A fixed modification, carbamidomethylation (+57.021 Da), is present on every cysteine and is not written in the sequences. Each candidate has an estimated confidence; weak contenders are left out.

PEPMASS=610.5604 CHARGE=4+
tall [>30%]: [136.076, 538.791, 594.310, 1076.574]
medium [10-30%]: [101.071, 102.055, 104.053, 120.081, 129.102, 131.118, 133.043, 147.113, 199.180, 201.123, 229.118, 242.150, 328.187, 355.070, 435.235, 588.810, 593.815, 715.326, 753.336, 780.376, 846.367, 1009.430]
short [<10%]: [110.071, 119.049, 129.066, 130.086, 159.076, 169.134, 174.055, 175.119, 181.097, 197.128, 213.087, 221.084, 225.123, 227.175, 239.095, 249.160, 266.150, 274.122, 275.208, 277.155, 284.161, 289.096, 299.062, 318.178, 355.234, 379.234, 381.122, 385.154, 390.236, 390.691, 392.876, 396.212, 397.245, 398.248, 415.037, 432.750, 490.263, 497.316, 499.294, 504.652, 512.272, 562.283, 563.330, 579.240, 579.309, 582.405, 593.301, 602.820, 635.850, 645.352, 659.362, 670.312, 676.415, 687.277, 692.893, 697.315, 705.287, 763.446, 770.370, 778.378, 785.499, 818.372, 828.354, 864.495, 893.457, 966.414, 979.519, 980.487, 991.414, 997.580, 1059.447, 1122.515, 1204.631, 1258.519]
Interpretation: no peptide assigned

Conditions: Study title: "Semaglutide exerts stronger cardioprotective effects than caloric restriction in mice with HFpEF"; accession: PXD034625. The biological source of the sample is Mus musculus. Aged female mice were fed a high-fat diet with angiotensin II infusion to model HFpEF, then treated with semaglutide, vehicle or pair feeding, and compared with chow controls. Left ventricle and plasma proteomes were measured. Conditions of this sample: material: blood plasma. The enzyme used for digestion was trypsin. The spectra were recorded with HCD fragmentation.